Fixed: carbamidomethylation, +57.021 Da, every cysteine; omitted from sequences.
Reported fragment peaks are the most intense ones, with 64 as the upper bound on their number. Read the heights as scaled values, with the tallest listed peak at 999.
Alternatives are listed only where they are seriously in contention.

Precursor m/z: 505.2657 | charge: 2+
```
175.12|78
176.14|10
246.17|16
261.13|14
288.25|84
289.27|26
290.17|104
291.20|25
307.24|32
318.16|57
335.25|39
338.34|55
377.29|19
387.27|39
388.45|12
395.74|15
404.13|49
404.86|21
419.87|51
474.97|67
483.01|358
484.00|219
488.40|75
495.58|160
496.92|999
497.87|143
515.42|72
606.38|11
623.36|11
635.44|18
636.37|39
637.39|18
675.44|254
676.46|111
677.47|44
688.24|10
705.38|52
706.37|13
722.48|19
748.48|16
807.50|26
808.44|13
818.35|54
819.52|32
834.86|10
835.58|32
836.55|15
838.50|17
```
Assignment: (carb)-KYCQVIR (55%); alternatively K(carb)YCQVIR (35%)
Too few site-determining ions to place the modification firmly.
Identified fragments for the first candidate: 175.12 y1 | 288.25 y2 | 307.24 a2 | 318.16 b2-NH3 | 335.25 b2 | 338.34 y5++ | 387.27 y3 | 388.45 y3 isotope | 419.87 y6++ | 515.42 y4 | 623.36 b4 | 675.44 y5 | 676.46 y5 isotope | 705.38 b5-NH3 | 706.37 b5-NH3 isotope | 807.50 a6 | 835.58 b6 | 836.55 b6 isotope

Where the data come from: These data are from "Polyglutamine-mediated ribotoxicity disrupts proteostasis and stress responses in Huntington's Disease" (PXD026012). Species in the dataset: Homo sapiens and Mus musculus. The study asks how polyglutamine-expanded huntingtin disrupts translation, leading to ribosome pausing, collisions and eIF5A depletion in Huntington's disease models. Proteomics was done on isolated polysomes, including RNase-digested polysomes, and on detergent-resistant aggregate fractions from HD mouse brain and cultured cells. Conditions of this sample: method: CID, ion trap MS/MS peak list (MaxQuant). The digestion used trypsin. Fragments were measured at unit resolution, so match them within 0.5 m/z.